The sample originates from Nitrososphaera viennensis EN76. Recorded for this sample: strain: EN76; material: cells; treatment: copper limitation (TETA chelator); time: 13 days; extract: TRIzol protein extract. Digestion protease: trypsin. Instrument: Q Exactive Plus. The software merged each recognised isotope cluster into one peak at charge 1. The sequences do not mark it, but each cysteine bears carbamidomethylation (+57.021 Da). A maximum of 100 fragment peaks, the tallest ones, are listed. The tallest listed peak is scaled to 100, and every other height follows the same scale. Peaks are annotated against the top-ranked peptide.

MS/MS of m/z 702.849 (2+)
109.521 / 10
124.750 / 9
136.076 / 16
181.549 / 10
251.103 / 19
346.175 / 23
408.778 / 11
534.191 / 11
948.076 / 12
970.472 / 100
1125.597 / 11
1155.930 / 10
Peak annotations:
* 136.076 = imm(Y)
* 251.103 = b2
* 346.175 = b3-18
* 970.472 = y8
Peptide candidates:
#1 YSIAPNAQFHEK [weak]